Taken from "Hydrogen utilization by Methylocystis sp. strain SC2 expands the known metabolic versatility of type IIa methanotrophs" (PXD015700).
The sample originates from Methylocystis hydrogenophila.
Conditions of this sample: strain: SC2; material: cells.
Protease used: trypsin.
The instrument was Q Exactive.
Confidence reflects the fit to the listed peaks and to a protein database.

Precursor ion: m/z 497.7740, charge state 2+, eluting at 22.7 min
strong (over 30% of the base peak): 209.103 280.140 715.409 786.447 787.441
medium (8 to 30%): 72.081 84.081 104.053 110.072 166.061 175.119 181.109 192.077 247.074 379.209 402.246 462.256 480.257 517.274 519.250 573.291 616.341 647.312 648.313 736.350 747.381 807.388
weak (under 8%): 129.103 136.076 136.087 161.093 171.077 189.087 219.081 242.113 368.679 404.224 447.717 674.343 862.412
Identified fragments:
  175.12 y1+
  402.25 y4+
  517.27 y5+
  616.34 y6+
  715.41 y7+
  786.45 y8+
  462.26 y9++
  209.10 b2+
  280.14 b3+
  379.21 b4+
  181.11 a2+
  72.08 V immonium
  110.07 H immonium
Leading candidate: AHAVVDVAGR
Probability correct: 99%
PTMs: none | Theoretical neutral mass: 993.5356 Da | Intensity explained: 59% | Bonds covered: 7 of 9 | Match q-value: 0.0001 | Measured neutral mass: 993.533 Da | Residues the ladder does not order: V7-G9